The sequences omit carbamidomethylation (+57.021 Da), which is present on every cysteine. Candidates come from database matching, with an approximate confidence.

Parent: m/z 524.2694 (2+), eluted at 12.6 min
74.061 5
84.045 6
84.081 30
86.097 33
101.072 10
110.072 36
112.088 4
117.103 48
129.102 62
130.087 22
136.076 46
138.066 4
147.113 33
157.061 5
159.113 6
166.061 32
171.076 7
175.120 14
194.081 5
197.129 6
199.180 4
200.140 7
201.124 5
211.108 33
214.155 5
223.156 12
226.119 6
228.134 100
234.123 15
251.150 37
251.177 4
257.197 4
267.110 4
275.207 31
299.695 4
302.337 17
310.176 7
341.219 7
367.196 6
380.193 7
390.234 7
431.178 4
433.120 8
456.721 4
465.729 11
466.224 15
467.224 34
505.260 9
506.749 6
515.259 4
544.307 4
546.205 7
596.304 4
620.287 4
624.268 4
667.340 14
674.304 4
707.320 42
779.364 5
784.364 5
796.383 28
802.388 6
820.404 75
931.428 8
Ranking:
1. VQISDDDKK | 0.99
Modified residues: none
Calculated mass: 1046.5244 Da
Bond coverage: 7 of 8
Stretches of unproven order: V1-Q2
Peak annotations:
| m/z | ion |
|---|---|
| 84.05 | immonium Q-NH3 |
| 84.08 | immonium K-NH3 |
| 86.10 | immonium L/I |
| 101.07 | immonium Q |
| 129.10 | y1-H2O |
| 130.09 | y1-NH3 |
| 147.11 | y1 |
| 200.14 | a2 |
| 201.12 | internal-IS |
| 211.11 | b2-NH3 |
| 228.13 | b2 |
| 257.20 | y2-H2O |
| 275.21 | y2 |
| 341.22 | b3 |
| 390.23 | y3 |
| 431.18 | internal-ISDD |
| 433.12 | internal-SDDD |
| 465.73 | y8-H2O++ |
| 466.22 | y8-NH3++ |
| 505.26 | y4 |
| 515.26 | prec-H2O++ |
| 620.29 | y5 |
| 707.32 | y6 |
| 802.39 | y7-H2O |
| 820.40 | y7 |
| 931.43 | y8-NH3 |

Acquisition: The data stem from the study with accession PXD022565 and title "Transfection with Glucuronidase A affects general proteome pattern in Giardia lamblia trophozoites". Source organism: Giardia duodenalis assemblage B. Protein digestion was performed with trypsin. The peptide ions were fragmented by HCD; the mass spectrometer was Q Exactive HF.